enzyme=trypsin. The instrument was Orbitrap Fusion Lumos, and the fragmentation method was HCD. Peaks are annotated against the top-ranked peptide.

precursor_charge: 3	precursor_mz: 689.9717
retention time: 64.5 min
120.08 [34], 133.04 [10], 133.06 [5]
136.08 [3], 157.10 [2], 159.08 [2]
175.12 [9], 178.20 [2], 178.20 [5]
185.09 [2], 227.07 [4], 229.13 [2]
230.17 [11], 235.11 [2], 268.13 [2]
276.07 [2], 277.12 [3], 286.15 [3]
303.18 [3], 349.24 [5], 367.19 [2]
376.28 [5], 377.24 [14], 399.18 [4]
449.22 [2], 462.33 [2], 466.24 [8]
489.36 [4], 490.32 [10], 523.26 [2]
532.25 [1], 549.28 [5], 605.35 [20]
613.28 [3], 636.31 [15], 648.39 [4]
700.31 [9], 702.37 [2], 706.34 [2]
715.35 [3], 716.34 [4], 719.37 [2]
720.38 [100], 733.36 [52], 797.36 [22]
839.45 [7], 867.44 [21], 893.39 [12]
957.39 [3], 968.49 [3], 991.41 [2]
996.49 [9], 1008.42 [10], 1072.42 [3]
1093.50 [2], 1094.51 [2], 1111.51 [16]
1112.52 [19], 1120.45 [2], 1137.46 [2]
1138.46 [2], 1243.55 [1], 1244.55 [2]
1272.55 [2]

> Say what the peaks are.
{"b4": 720.38, "y6-CH4SO": 733.36, "imm. F": 120.08, "y6": 797.36, "b5": 867.44, "b3": 605.35, "b7 isotope": 1112.52, "b7": 1111.51, "y5-CH4SO": 636.31, "b1": 377.24, "y7-CH4SO": 893.39, "cleaved tag": 230.17, "y8-CH4SO": 1008.42, "b2": 490.32, "imm. C(cam)": 133.04, "y5": 700.31, "b6": 996.49, "y1": 175.12, "y3": 466.24, "a5": 839.45, "y4-CH4SO": 549.28, "a1": 349.24, "y6^2": 399.18, "a6": 968.49, "y2": 303.18, "y4": 613.28, "imm. Y": 136.08, "y2-NH3": 286.15, "y7": 957.39, "internal FE": 277.12, "y8": 1072.42, "y6-CH4SO^2": 367.19, "y3-NH3": 449.22, "y9-CH4SO isotope": 1138.46, "b7-H2O isotope": 1094.51, "b4-H2O": 702.37, "a2": 462.33, "internal PS-CO": 157.10, "internal DC[Carbamidomethyl]": 276.07, "y9-CH4SO": 1137.46, "b7-H2O": 1093.50, "internal PS": 185.09}

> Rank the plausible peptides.
[TMT6plex]-FLDDFEDC[Carbamidomethyl]PSM[Oxidation]YQR 0.99

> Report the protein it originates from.
Gamma-glutamylaminecyclotransferase (Ggact, Q923B0), residues 77 to 90.

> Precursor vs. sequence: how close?
The m/z calculates to 689.9712, so the error is +0.8 ppm.

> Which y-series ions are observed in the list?
y1, y2, y3, y4, y5, y6, y7 and y8.

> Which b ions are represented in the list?
b1, b2, b3, b4, b5, b6 and b7.